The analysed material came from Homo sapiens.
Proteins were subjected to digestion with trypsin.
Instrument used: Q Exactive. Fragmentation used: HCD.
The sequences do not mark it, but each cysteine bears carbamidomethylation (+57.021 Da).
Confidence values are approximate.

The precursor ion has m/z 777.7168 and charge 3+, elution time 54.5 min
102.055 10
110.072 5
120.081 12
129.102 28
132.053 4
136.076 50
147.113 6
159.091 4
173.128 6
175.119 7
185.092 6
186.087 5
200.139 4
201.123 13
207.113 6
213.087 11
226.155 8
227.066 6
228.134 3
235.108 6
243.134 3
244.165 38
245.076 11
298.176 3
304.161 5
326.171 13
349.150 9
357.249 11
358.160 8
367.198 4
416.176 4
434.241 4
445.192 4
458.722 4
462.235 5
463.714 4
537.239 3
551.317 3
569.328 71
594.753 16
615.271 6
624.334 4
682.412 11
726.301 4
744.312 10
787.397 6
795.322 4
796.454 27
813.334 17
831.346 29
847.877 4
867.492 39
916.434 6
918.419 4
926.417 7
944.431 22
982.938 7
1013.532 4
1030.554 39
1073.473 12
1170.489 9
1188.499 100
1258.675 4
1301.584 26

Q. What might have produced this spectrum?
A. EERAEESIEDIYANIPDLPK
Match probability: 0.99
Other candidates: none

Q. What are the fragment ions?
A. 147.113 [y1] | 244.165 [y2] | 357.249 [y3] | 569.328 [y5] | 682.412 [y6] | 796.454 [y7] | 867.492 [y8] | 1030.554 [y9] | 1258.675 [y11] | 615.271 [b5] | 744.312 [b6] | 831.346 [b7] | 416.176 [b7++] | 944.431 [b8] | 1073.473 [b9] | 537.239 [b9++] | 1188.499 [b10] | 594.753 [b10++] | 1301.584 [b11] | 129.102 [y1-H2O] | 226.155 [y2-H2O] | 551.317 [y5-H2O] | 1013.532 [y9-NH3] | 235.108 [b4-NH3++] | 726.301 [b6-H2O] | 813.334 [b7-H2O] | 926.417 [b8-H2O] | 463.714 [b8-H2O++] | 1170.489 [b10-H2O] | 102.055 [a1] | 916.434 [a8] | 173.128 [int(SI-CO)] | 185.092 [int(PD-CO)] | 186.087 [int(AN)] | 200.139 [int(NI-CO)] | 201.123 [int(SI)] | 213.087 [int(PD)] | 227.066 [int(ED-H2O)] | 228.134 [int(NI)] | 243.134 [int(IE)] | 245.076 [int(ED)] | 326.171 [int(IPD)] | 349.150 [int(YAN)] | 358.160 [int(IED)] | 445.192 [int(SIED)] | 462.235 [int(IYAN)] | 136.076 [immonium Y]

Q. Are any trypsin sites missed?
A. The number of missed sites is 1: after R3.

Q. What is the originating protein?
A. Palmdelphin (PALMD, Q9NP74), residues 129 to 148.

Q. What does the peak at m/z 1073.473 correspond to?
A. m/z 1073.473 represents b9, namely the first 9 residues (EERAEESIE), charge 1+.